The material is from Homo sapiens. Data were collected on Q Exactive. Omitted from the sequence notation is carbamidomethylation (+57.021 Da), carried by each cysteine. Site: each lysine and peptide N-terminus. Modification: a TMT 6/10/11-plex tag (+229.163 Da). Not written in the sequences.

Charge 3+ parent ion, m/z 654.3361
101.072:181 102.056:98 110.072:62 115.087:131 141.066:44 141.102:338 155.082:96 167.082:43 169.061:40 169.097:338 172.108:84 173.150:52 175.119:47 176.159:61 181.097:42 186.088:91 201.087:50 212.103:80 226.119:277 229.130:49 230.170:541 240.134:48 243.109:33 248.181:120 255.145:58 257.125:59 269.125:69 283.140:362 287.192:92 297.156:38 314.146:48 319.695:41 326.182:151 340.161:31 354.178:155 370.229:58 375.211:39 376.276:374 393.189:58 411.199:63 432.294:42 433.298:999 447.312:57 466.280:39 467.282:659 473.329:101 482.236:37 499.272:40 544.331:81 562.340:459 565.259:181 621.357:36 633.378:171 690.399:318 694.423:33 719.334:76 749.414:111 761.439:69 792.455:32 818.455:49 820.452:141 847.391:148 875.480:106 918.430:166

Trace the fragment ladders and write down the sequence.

The precursor has m/z 654.3361 and charge 3+, which gives a neutral mass of 1959.986 Da.

y ions read from the C-terminal end; the starting point is water plus a proton (19.018):
y1 376.276: +357.258 = K(+229.16)
y2 433.298: +57.022 = G
y3 562.340: +129.042 = E
y4 633.378: +71.038 = A
y5 690.399: +57.021 = G
y6 761.439: +71.040 = A
y7 818.455: +57.016 = G
y8 875.480: +57.025 = G
From: last y ion; to: whole peptide (MH+); difference: 1085.51 = a gap that this step does not resolve

The b series is read from the N-terminus and starts from a proton (1.007):
b1 287.192: +286.185 = G with the terminal +229.16
b3 565.259: +278.067 = a gap, perhaps M + M(+15.99)
b5 719.334: +154.075 = a gap, perhaps G + P
b6 847.391: +128.057 = Q
b7 918.430: +71.039 = A

Across the two ladders, b 918.430 to the complement of y 875.480: 168.09 = a gap, perhaps A + P

Reading, N- to C-terminus: G[278.067][154.075]QA[168.09]GGAGAEGK (unresolved stretches are given as masses).

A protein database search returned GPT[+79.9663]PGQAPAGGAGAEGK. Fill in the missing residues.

Gap 278.067 -> PT[+79.9663] (278.067)
Gap 154.075 -> PG (154.074)
Gap 168.09 -> PA (168.090)
Calculated mass 1959.982 Da; observed 1959.986 Da.

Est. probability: 99%
Labelled peaks:
| m/z | ion |
|---|---|
| 433.298 | y2 |
| 467.282 | b3-H3PO4 |
| 230.170 | whole tag |
| 562.340 | y3 |
| 376.276 | y1 |
| 283.140 | internal PGQ |
| 141.102 | internal AP-CO |
| 169.097 | internal AP |
| 690.399 | y5 |
| 226.119 | internal PAG |
| 101.072 | imm. Q |
| 565.259 | b3 |
| 633.378 | y4 |
| 918.430 | b7 |
| 354.178 | internal PGQA |
| 847.391 | b6 |
| 820.452 | b7-H3PO4 |
| 749.414 | b6-H3PO4 |
| 875.480 | y8 |
| 102.056 | imm. E |
| 155.082 | internal PG |
| 287.192 | b1 |
| 186.088 | internal GQ |
| 544.331 | y3-H2O |
| 719.334 | b5 |
| 761.439 | y6 |
| 411.199 | internal PAGGAG |
| 257.125 | internal GQA |
| 201.087 | internal AE |
| 818.455 | y7 |
| 240.134 | internal APA |
| 297.156 | internal QAP |
| 621.357 | b5-H3PO4 |
| 243.109 | internal GGAG |